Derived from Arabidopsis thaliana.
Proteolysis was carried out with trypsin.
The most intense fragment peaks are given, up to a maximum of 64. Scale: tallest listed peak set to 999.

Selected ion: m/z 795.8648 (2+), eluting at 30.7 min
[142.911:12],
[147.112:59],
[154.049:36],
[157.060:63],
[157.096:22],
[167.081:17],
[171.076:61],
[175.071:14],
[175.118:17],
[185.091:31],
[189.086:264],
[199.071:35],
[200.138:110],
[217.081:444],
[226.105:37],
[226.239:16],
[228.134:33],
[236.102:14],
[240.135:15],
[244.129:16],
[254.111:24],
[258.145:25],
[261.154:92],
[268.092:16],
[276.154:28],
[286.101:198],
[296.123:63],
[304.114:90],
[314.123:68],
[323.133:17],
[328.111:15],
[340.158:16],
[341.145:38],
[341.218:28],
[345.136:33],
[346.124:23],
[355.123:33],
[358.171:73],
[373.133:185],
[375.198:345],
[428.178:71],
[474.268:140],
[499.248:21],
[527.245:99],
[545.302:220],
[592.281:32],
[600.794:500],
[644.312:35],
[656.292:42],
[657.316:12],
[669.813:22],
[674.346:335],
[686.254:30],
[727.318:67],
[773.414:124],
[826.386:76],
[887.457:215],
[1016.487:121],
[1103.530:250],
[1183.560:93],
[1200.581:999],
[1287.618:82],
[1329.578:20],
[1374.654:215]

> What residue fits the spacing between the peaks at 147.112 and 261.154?
They sit 114.042 apart, and that matches asparagine (N) (residue mass 114.043).

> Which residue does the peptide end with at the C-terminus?
Residue: lysine (K).

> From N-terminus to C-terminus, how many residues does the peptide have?
The peptide has 15 residues.

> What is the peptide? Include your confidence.
SESSPSENVEAVNNK
How sure: 99%
Alternative assignments: none

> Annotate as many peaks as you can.
147.112 y1 | 157.060 int SS-18 | 157.096 int SP-28 | 167.081 int SP-18 | 175.071 int SS | 185.091 int SP | 189.086 a2 | 199.071 b2-18 | 217.081 b2 | 244.129 y2-17 | 261.154 y2 | 286.101 b3-18 | 304.114 b3 | 358.171 y3-17 | 373.133 b4-18 | 375.198 y3 | 428.178 int PSEN | 474.268 y4 | 527.245 int PSENV | 545.302 y5 | 592.281 y11-17^2+ | 600.794 y11^2+ | 644.312 y12^2+ | 657.316 y6-17 | 674.346 y6 | 686.254 b7-18 | 773.414 y7 | 887.457 y8 | 1016.487 y9 | 1103.530 y10 | 1183.560 y11-17 | 1200.581 y11 | 1287.618 y12 | 1374.654 y13

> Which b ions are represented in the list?
b2 and b3.

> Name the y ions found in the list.
y1, y2, y3, y4, y5, y6, y7, y8, y9, y10, y11, y12 and y13.